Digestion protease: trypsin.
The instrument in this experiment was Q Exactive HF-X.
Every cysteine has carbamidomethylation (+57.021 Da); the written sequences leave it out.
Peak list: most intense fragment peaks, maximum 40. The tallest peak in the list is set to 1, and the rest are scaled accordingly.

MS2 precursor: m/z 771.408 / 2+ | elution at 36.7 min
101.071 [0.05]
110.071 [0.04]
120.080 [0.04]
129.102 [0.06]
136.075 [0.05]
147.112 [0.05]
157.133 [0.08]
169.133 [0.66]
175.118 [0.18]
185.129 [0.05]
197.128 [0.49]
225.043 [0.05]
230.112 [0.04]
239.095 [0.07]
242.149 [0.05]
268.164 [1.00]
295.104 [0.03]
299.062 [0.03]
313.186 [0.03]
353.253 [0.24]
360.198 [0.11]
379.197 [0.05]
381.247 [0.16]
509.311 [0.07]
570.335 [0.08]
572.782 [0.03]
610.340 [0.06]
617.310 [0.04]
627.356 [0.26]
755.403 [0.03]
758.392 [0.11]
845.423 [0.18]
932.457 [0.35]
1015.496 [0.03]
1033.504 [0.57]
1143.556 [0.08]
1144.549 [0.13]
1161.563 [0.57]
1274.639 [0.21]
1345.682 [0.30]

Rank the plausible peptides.
#1 PVAIQTSSMGPIGGAR, probability 99%

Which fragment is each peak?
ion	m/z
imm Q	101.071
AI-CO internal	157.133
a2	169.133
y1	175.118
AI internal	185.129
b2	197.128
QT internal	230.112
IQ internal	242.149
b3	268.164
AIQ internal	313.186
a4	353.253
y4	360.198
b4	381.247
b5	509.311
y6	570.335
y7	627.356
y8	758.392
y9	845.423
y10	932.457
y11-H2O	1015.496
y11	1033.504
y12-H2O	1143.556
y12	1161.563
y13	1274.639
y14	1345.682

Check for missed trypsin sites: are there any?
No site was missed.

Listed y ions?
y1, y4, y6, y7, y8, y9, y10, y11, y12, y13 and y14.

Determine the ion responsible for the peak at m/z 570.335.
Peak m/z 570.335 -> y6: the last 6 residues (PIGGAR), charge 1+.

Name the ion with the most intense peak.
It is b3 at m/z 268.164: the first 3 residues (PVA), charge 1+.